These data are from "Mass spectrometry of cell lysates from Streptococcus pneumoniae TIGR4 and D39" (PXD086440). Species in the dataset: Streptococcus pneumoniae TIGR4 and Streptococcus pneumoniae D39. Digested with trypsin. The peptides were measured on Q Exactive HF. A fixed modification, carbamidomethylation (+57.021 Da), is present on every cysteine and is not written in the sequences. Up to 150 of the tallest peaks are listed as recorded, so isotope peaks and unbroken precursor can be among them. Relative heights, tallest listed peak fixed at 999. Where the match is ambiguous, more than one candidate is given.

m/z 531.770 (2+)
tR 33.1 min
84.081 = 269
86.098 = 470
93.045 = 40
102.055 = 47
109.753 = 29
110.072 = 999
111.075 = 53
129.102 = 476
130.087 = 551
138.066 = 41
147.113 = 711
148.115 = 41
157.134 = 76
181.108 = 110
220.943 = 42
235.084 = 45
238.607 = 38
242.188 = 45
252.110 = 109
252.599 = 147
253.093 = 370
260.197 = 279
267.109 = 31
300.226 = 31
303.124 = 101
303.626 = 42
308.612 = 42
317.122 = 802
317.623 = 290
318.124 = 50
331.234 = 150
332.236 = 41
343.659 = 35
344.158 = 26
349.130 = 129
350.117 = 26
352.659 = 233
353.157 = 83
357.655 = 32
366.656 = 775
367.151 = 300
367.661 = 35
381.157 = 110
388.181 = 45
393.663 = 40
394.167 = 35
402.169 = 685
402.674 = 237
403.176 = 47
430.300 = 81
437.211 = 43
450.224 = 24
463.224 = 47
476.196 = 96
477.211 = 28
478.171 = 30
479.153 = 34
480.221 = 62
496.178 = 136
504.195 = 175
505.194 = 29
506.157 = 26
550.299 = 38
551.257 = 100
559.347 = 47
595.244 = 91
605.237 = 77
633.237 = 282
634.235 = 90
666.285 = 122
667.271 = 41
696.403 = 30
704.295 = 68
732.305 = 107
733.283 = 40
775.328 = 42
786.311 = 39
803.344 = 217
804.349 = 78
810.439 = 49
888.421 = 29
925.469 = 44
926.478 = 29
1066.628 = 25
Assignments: y1 +K 147.113, y2 +I 260.197, y3 +A 331.234, y4 +V 430.300, y5 +E 559.347, y6 +H 696.403, y7 +N 810.439, y8 +D 925.469, b2 +HD 253.093, b4 +NH 504.195, b4++ 252.599, b5 +E 633.237, b5++ 317.122, b6 +V 732.305, b6++ 366.656, b7 +A 803.344, y1-H2O 129.102, y1-NH3 130.087, y2-H2O 242.188, b2-H2O 235.084, b5-NH3++ 308.612, b6-H2O++ 357.655, b7-NH3 786.311, b7-NH3++ 393.663, a4 476.196, internal NH 252.110, internal HE 267.109, internal HEVA 437.211, internal NHEV 480.221, internal DNHE 496.178, imm. K-NH3 84.081, imm. L/I 86.098, imm. E 102.055, imm. H 110.072, imm. H isotope 111.075, y1 isotope 148.115, b5++ isotope 317.623, b5++ 2nd isotope 318.124, y3 isotope 332.236, b7-NH3++ isotope 394.167, b4 isotope 505.194, b5 isotope 634.235, b7 isotope 804.349, y8 isotope 926.478
Best hit: HDNHEVAIK (very high, 99%)
Modified residues: none; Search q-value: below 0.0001; Protein's organism: Streptococcus pneumoniae